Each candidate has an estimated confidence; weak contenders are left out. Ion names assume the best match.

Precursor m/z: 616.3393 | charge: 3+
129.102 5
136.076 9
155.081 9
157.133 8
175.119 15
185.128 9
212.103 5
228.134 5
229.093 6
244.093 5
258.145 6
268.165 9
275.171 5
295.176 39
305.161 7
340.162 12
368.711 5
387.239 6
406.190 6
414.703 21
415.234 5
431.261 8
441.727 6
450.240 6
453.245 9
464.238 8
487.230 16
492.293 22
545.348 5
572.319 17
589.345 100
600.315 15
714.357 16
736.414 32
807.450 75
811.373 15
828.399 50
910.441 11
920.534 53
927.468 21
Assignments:
| m/z | ion |
|---|---|
| 175.119 | y1 |
| 492.293 | y4 |
| 589.345 | y5 |
| 295.176 | y5 2+ |
| 736.414 | y6 |
| 368.711 | y6 2+ |
| 807.450 | y7 |
| 920.534 | y8 |
| 487.230 | b4 |
| 600.315 | b5 |
| 714.357 | b6 |
| 828.399 | b7 |
| 927.468 | b8 |
| 305.161 | y2-NH3 |
| 572.319 | y5-NH3 |
| 811.373 | b7-NH3 |
| 910.441 | b8-NH3 |
| 155.081 | internal PG |
| 157.133 | internal LA-CO |
| 185.128 | internal LA |
| 212.103 | internal PN |
| 228.134 | internal IN |
| 229.093 | internal NN |
| 268.165 | internal PGI |
| 340.162 | internal PNQ |
| 415.234 | internal FPGI |
| 453.245 | internal PNQI |
Candidates:
  FPNQINNVLAFPGIFR (very high)
PTMs: none
Calculated monoisotopic mass: 1845.9890 Da
Mass error: +3.8 ppm
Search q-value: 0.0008
Neutral mass: 1845.996 Da
Specificity: one end was not made by the enzyme
Order not fixed by the main ion series: F1-Q4, G13-F15

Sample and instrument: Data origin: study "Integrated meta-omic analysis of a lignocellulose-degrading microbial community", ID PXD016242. Conditions of this sample: organism: SEM1b microbial consortium (Ruminiclostridium thermocellum, Coprothermobacter proteolyticus, Methanothermobacter thermautotrophicus and others); material: cells from culture; medium: spruce cellulose medium; time: 23 h. Enzyme used for proteolysis: trypsin. Fragmentation: HCD; instrument: Q Exactive.